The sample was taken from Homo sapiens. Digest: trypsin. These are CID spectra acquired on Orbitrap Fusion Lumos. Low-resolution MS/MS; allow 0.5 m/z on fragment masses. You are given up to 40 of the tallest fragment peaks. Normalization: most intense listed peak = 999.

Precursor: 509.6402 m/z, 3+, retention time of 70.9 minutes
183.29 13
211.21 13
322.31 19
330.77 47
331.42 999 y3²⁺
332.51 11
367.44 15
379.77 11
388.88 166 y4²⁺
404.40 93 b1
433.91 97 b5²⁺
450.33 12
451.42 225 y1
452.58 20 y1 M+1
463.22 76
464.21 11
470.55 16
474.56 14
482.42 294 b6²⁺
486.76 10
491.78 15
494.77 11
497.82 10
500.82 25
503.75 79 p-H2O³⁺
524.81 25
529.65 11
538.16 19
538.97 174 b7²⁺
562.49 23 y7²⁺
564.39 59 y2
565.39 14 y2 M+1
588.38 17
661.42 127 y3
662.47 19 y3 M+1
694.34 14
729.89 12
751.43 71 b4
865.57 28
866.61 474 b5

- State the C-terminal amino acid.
  Lysine, written K.

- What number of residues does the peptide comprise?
  Peptide length = 8 residues.

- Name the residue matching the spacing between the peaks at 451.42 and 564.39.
  The observed gap, 112.97, agrees with the residue mass of leucine or isoleucine (L/I), 113.08.

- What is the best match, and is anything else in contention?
  [TMTpro]-VPSYDPLK[TMTpro]
Confidence: almost certain
Other contenders: n/a

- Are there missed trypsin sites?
  None.

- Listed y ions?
  y1, y2, y3, y4 and y7.

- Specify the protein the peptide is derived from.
  5'-nucleotidase (NT5E, P21589), residues 481 to 488.